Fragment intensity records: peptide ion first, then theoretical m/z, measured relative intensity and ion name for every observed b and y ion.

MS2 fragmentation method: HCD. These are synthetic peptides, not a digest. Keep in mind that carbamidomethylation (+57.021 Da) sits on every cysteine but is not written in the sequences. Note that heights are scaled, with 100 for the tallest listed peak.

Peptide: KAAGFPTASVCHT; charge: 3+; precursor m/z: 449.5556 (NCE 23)
110.071|5.00 "H immonium"
120.066|4.00 "y1"
200.139|2.00 "b2"
257.124|14.00 "y2"
258.615|5.00 "y4 2+"
271.176|1.00 "b3"
286.663|10.00 "b6 2+"
302.131|14.00 "y5 2+"
337.187|13.00 "b7 2+"
337.650|9.00 "y6 2+"
372.706|2.00 "b8 2+"
416.222|3.00 "b9 2+"
417.155|37.01 "y3"
436.700|28.00 "y8 2+"
475.266|100.00 "b5"
516.224|23.00 "y4"
572.319|2.00 "b6"
603.255|73.00 "y5"
673.367|21.00 "b7"
674.293|50.98 "y6"
744.404|11.00 "b8"
775.340|17.00 "y7"
831.436|3.00 "b9"
872.393|2.00 "y8"

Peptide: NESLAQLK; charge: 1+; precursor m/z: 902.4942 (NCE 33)
147.113|18.01 "y1"
244.093|71.00 "b2"
260.197|18.99 "y2"
331.125|42.99 "b3"
388.255|40.99 "y3"
444.209|41.99 "b4"
459.293|100.00 "y4"
515.246|58.98 "b5"
572.377|31.01 "y5"
643.305|40.99 "b6"
659.409|46.00 "y6"
756.389|29.00 "b7"
788.451|15.00 "y7"

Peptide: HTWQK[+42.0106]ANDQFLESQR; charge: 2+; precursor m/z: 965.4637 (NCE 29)
175.119|14.00 "y1"
239.114|100.00 "b2"
303.178|7.00 "y2"
390.210|41.99 "y3"
425.193|16.00 "b3"
519.252|20.00 "y4"
553.252|17.00 "b4"
632.336|16.00 "y5"
649.799|3.00 "b10 2+"
706.341|3.00 "b11 2+"
723.357|18.99 "b5"
753.371|2.00 "y12 2+"
779.405|14.00 "y6"
794.394|9.00 "b6"
846.410|3.00 "y13 2+"
907.463|47.00 "y7"
1022.490|10.00 "y8"
1023.464|18.01 "b8"
1136.533|37.01 "y9"
1207.570|52.98 "y10"
1377.676|39.99 "y11"
1411.675|3.00 "b11"
1505.734|22.00 "y12"
1691.814|38.99 "y13"
1792.861|8.00 "y14"

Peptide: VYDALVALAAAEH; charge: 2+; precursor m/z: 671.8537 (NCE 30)
156.077|38.99 "y1"
263.139|34.01 "b2"
285.119|26.00 "y2"
356.156|35.01 "y3"
378.166|83.01 "b3"
427.194|47.00 "y4"
449.203|48.00 "b4"
498.231|50.00 "y5"
562.287|36.01 "b5"
611.315|43.99 "y6"
661.356|7.00 "b6"
682.352|100.00 "y7"
732.393|6.00 "b7"
781.420|87.01 "y8"
894.504|29.00 "y9"
965.541|15.00 "y10"
1080.568|39.99 "y11"
1243.632|5.00 "y12"